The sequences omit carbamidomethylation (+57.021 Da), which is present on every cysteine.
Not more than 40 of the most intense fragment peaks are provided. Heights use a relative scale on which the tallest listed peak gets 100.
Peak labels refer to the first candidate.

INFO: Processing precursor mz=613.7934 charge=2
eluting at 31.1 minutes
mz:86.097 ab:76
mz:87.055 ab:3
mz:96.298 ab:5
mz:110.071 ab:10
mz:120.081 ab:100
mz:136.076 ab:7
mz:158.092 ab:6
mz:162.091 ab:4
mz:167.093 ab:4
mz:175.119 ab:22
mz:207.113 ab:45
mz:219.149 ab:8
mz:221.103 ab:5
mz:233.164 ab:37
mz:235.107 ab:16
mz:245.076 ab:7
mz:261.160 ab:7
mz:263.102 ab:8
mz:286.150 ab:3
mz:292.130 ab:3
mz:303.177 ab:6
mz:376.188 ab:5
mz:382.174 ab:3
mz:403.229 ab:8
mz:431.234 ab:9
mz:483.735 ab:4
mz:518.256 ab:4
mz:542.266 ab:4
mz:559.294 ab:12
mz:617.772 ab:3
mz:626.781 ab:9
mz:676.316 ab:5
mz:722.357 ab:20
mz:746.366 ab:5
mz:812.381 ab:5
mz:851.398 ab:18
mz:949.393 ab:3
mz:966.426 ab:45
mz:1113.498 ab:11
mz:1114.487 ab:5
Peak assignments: 175.119 (y1 +R), 303.177 (y2 +Q), 431.234 (y3 +Q), 559.294 (y4 +Q), 722.357 (y5 +Y), 851.398 (y6 +E), 966.426 (y7 +D), 1113.498 (y8 +F), 261.160 (b2 +IF), 376.188 (b3 +D), 158.092 (y1-17), 286.150 (y2-17), 542.266 (y4-17), 949.393 (y7-17), 233.164 (a2), 235.107 (FD-28 internal), 245.076 (DE internal), 263.102 (FD internal), 292.130 (YQ internal), 86.097 (Imm-L/I), 120.081 (Imm-F), 136.076 (Imm-Y)
Assignment: IFDEYQQQR
Estimated probability: 0.99
PTMs: none
Molecular formula: C54H79N15O18
Theoretical neutral mass: 1225.5728 Da
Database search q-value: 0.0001
Neutral mass: 1225.572 Da

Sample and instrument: The sample was taken from Escherichia coli. Proteolysis was carried out with trypsin. Tandem mass spectra were obtained on Q Exactive by means of HCD fragmentation.